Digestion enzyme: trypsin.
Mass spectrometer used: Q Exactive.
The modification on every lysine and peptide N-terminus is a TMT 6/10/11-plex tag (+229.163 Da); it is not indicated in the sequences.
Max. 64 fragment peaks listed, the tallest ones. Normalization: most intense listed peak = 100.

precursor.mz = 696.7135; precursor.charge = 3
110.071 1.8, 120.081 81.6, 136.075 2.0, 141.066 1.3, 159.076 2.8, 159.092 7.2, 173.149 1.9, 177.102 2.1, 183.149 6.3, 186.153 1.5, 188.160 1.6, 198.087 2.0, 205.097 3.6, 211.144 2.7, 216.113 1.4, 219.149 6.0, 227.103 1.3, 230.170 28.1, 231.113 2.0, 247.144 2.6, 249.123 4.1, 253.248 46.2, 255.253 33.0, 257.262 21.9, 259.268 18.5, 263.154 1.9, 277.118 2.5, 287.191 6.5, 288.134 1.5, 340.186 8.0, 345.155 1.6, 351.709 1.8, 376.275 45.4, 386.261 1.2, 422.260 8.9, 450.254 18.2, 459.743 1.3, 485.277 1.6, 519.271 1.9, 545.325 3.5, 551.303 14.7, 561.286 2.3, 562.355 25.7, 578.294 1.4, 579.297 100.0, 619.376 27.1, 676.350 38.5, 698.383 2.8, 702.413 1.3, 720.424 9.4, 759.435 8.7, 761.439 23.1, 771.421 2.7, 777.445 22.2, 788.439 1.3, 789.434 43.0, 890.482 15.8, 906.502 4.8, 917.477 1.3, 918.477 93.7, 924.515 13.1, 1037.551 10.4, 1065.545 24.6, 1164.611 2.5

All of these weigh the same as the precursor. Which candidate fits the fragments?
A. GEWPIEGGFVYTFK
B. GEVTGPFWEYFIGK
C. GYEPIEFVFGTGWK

Answer: C
The matched b and y ions number 2 for A, 3 for B and 14 for C.

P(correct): 99%
Explained peaks: 120.08 -> imm. F; 136.08 -> imm. Y; 141.07 -> int. GT-H2O; 159.08 -> int. GT; 159.09 -> imm. W; 177.10 -> int. FG-CO; 183.15 -> int. PI-CO; 205.10 -> int. FG; 211.14 -> int. PI; 219.15 -> int. FV-CO; 227.10 -> int. EP; 230.17 -> cleaved tag; 247.14 -> int. FV; 249.12 -> int. EF-CO; 277.12 -> int. EF; 287.19 -> b(1); 340.19 -> int. EPI; 345.16 -> int. TGW; 351.71 -> y(4)-H2O++; 376.28 -> y(1); 422.26 -> a(2); 450.25 -> b(2); 545.33 -> y(2)-NH3; 551.30 -> a(3); 561.29 -> b(3)-H2O; 562.36 -> y(2); 579.30 -> b(3); 619.38 -> y(3); 676.35 -> b(4); 698.38 -> y(10)-NH3++; 702.41 -> y(4)-H2O; 720.42 -> y(4); 759.44 -> y(5)-H2O; 761.44 -> a(5); 771.42 -> b(5)-H2O; 777.45 -> y(5); 789.43 -> b(5); 890.48 -> a(6); 906.50 -> y(6)-H2O; 918.48 -> b(6); 924.52 -> y(6); 1037.55 -> a(7); 1065.55 -> b(7); 1164.61 -> b(8)